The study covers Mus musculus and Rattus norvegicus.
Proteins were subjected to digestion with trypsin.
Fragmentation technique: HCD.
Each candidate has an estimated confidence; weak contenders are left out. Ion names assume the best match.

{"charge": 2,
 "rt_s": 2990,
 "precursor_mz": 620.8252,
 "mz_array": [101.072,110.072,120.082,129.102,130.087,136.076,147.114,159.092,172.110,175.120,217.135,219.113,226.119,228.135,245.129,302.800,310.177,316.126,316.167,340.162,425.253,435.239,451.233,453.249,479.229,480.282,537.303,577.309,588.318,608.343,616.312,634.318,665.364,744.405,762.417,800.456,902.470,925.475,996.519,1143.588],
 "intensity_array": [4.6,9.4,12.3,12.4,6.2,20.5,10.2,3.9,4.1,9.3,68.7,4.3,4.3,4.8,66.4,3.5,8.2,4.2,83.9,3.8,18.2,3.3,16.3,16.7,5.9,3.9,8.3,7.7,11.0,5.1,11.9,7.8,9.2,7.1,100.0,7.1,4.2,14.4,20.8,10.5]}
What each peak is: y1 +K = 147.11 | y2 +Y = 310.18 | y4 +GL = 480.28 | y5 +G = 537.30 | y6 +A = 608.34 | y7 +G = 665.36 | y8 +P = 762.42 | y9 +Y = 925.48 | y10 +A = 996.52 | y11 +F = 1143.59 | b2 +PF = 245.13 | b3 +A = 316.17 | b4 +Y = 479.23 | y1-H2O = 129.10 | y1-NH3 = 130.09 | a2 = 217.14 | a4 = 451.23 | internal-FA = 219.11 | internal-PGA = 226.12 | internal-GGL = 228.14 | internal-PGAGG = 340.16 | internal-PGAGGL = 453.25 | immonium F = 120.08 | immonium Y = 136.08
Top hit: PFAYPGAGGLYK
Estimated probability: 99%
Error: +5.7 ppm | Order not fixed by the main ion series: G9-L10